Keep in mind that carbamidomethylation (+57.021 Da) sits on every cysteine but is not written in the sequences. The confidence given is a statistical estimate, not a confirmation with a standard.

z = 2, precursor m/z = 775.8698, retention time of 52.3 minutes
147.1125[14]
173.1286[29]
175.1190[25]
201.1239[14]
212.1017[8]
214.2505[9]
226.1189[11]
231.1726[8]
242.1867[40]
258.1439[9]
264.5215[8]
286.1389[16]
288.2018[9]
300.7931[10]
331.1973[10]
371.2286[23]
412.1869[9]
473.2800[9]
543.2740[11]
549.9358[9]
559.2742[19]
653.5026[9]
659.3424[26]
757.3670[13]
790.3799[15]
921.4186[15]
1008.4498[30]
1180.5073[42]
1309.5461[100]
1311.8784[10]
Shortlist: {"LKEGDSMMGEQVAR": "99%"}
PTMs: none
Elemental formula: C62H107N19O23S2
Monoisotopic mass: 1549.7229 Da
Mass error: +1.4 ppm
Explained intensity: 62%
Bond coverage: 8 of 13
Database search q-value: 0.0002
Explained peaks: [(175.12, "y1"), (242.19, "b2"), (258.14, "int KE"), (371.23, "b3"), (473.28, "y4"), (543.27, "b5"), (659.34, "y6"), (790.38, "y7"), (921.42, "y8"), (1008.45, "y9"), (1180.51, "y11"), (1309.55, "y12")]

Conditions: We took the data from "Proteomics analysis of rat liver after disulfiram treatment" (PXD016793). Organism(s): Rattus norvegicus. Experimental condition: strain: Sprague-Dawley; material: liver; treatment: none (standard diet alone); dose: 0 mg/kg body weight; medium: standard diet; time: 12 weeks. Digest: trypsin. Measured on Q Exactive (HCD).